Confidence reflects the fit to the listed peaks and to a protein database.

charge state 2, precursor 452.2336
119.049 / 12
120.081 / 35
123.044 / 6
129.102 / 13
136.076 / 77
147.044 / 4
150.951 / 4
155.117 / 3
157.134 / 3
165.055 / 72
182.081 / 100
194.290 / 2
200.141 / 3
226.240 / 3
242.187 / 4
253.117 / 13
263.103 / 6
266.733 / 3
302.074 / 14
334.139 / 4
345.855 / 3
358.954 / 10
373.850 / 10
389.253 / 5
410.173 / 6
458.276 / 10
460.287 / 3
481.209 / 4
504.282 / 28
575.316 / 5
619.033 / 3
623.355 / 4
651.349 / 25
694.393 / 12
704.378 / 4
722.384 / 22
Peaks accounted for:
182.081,y_1
253.117,y_2
242.187,b_2
389.253,b_3
504.282,b_4
651.349,b_5
722.384,b_6
704.378,b_6-H2O
623.355,a_5
694.393,a_6
263.103,int. FD
334.139,int. DFA
410.173,int. FDF
481.209,int. FDFA
120.081,imm(F)
136.076,imm(Y)
Interpretation: KLFDFAY
Confidence: high
Modified residues: none
Molecular formula: C46H62N8O11
Calculated monoisotopic mass: 902.4538 Da
Share of listed intensity explained: 65%
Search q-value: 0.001
Observed mass: 902.453 Da
Stretches of unproven order: K1-L2

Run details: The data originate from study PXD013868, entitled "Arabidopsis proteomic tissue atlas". Organism(s): Arabidopsis thaliana. Sample conditions: strain: Columbia-0; genotype: wild type. Protease used: trypsin. Tandem mass spectra were obtained on Q Exactive HF by means of HCD fragmentation.